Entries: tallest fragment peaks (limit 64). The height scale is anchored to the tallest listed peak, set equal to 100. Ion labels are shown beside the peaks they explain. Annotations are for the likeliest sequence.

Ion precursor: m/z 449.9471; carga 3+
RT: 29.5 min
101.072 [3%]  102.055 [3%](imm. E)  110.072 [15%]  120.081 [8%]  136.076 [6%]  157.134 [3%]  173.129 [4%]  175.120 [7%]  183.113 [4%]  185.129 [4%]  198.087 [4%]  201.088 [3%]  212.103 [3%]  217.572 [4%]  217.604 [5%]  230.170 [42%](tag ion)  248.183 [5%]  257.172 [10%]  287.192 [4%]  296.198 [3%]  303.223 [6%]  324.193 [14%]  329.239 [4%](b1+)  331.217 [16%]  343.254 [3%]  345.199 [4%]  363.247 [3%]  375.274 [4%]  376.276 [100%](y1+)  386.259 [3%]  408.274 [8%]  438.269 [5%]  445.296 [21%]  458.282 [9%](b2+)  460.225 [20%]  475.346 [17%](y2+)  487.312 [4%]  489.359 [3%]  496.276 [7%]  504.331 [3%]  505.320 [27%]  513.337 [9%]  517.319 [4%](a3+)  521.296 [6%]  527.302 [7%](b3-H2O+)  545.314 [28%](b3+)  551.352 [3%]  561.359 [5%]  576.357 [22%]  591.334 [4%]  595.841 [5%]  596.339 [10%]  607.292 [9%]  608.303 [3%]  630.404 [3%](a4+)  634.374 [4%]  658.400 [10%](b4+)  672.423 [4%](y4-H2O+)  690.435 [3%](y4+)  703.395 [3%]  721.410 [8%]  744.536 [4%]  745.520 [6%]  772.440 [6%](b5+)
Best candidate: [+229.1629]-VESINTVK[+229.1629] [99%]
Modifications: a TMT 6/10/11-plex tag on the N-terminus and a TMT 6/10/11-plex tag on K8 | Chemical formula: C54[13C]8H108N12[15N]2O18 | Monoisotopic mass: 1346.8175 Da | Mass error: +1.5 ppm | Share of listed intensity explained: 41% | Backbone bonds with an ion: 7 of 7 | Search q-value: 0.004

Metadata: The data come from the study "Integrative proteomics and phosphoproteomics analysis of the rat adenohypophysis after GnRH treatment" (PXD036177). Material from Rattus norvegicus was analysed. The sample: material: adenohypophysis; multiplexed conditions: negative control and GnRH (gonadorelin) treated. The peptides result from digestion with trypsin. Peptides were fragmented with HCD and the spectra were recorded on Q Exactive HF.